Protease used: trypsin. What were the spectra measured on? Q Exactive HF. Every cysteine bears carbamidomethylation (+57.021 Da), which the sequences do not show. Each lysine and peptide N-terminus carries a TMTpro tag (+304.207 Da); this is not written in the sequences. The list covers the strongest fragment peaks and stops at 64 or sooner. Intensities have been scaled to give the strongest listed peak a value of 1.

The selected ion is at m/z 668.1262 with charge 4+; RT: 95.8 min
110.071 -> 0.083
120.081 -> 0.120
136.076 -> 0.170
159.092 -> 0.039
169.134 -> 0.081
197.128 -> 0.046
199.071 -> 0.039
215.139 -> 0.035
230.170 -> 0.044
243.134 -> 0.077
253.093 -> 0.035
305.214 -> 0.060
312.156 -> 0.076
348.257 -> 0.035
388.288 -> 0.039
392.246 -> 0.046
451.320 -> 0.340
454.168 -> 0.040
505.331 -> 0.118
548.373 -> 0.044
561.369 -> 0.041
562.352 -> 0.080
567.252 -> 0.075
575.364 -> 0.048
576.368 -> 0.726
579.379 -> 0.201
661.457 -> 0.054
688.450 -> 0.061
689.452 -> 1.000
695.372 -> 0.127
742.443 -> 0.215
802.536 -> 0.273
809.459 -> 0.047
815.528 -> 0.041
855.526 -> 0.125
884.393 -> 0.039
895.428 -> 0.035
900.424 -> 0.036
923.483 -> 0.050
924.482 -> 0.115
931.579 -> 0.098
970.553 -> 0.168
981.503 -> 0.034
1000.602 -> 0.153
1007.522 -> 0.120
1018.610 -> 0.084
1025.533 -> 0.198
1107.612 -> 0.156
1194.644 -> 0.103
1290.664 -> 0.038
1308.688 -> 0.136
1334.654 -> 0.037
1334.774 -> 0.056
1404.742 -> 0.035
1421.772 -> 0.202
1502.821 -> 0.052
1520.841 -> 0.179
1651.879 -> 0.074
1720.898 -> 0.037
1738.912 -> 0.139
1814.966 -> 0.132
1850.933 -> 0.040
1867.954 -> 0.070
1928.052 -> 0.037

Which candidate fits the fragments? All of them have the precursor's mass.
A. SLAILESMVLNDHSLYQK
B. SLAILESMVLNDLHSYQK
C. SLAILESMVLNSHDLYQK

Select C (SLAILESMVLNSHDLYQK).

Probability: 99%
Marked peaks:
110.071 imm H
136.076 imm Y
215.139 internal LE-CO
243.134 internal LE
253.093 internal HD
305.214 whole tag
392.246 b1
451.320 y1
454.168 internal NSHD
505.331 b2
548.373 a3
561.369 y2-H2O
562.352 y2-NH3
576.368 b3
579.379 y2
661.457 a4
689.452 b4
742.443 y3
802.536 b5
855.526 y4
931.579 b6
970.553 y5
1000.602 b7-H2O
1018.610 b7
1107.612 y6
1194.644 y7
1308.688 y8
1404.742 y9-NH3
1421.772 y9
1502.821 y10-H2O
1520.841 y10
1651.879 y11
1720.898 y12-H2O
1738.912 y12
1814.966 b14
1850.933 y13-NH3
1867.954 y13
1928.052 b15